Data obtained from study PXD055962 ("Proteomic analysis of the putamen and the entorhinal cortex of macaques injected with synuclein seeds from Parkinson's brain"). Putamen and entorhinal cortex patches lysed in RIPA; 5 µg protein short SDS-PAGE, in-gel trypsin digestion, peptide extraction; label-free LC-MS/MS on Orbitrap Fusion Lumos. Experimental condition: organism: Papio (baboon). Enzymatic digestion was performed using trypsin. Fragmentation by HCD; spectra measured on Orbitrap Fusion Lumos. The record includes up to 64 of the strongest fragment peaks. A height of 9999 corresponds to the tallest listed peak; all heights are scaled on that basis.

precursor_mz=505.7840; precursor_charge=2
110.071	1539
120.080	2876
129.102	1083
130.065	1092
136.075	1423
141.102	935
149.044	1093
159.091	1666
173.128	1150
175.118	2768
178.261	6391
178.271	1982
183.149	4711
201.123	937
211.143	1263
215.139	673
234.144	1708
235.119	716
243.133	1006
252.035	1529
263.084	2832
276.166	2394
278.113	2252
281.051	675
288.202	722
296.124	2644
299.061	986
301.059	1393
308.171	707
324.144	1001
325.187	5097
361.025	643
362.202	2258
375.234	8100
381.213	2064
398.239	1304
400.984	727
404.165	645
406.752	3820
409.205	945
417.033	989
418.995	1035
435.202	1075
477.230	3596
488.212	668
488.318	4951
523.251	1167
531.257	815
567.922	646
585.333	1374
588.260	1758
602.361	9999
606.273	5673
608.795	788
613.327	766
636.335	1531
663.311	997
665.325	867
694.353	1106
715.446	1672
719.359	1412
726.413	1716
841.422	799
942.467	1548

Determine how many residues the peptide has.
It contains 9 residues.

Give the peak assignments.
175.118 -> y1+, 276.166 -> y2+, 375.234 -> y3+, 488.318 -> y4+, 602.361 -> y5+, 715.446 -> y6+, 406.752 -> y7++, 296.124 -> b3+, 409.205 -> b4+, 523.251 -> b5+, 636.335 -> b6+, 585.333 -> y5-NH3+, 398.239 -> y7-NH3++, 278.113 -> b3-H2O+, 381.213 -> a4+, 325.187 -> int PIN

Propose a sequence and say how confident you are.
[Gln->pyro-Glu]-QSPINIVTR
Posterior probability: 0.99
Further peaks fit a co-eluting peptide: HGIIEDWDLMER [z=3] - 308.171 -> b3+, 435.202 -> y3+, 663.311 -> y5+, 665.325 -> b6+